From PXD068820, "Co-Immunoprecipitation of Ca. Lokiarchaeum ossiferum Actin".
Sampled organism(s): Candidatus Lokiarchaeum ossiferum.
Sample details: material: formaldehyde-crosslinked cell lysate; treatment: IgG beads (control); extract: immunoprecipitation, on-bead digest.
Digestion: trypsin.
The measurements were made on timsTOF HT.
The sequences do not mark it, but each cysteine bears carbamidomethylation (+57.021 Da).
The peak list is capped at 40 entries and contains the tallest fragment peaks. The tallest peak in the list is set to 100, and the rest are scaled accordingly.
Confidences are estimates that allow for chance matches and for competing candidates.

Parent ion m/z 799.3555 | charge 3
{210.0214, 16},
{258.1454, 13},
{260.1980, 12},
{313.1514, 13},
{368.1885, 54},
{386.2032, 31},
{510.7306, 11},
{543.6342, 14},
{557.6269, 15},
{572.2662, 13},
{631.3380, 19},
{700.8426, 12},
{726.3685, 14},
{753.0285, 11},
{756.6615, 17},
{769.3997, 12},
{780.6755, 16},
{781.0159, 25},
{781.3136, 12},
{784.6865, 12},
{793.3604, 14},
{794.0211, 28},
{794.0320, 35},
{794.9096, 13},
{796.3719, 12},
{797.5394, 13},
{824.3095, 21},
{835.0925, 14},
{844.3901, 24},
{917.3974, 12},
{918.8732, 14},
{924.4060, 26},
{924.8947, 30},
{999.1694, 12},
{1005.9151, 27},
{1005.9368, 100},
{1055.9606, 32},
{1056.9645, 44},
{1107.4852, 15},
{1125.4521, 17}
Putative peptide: GAGTVYCDGDSCHVVEESNVLK [highly likely, 90%]
Monoisotopic mass: 2395.0420 Da; Error: +1.1 ppm; Share of listed intensity explained: 38%; Bond coverage: 7 of 21; Residues the ladder does not order: G1-V5, G9-D10, S11-E17, S18-V20, L21-K22
Peak annotations: 258.1454 [GTV internal]; 260.1980 [y2]; 368.1885 [b5-H2O]; 386.2032 [b5]; 700.8426 [y12^2]; 793.3604 [p-H2O^3]; 824.3095 [b8]; 844.3901 [y15^2]; 918.8732 [b17^2]; 924.4060 [y16^2]; 1005.9368 [y17^2]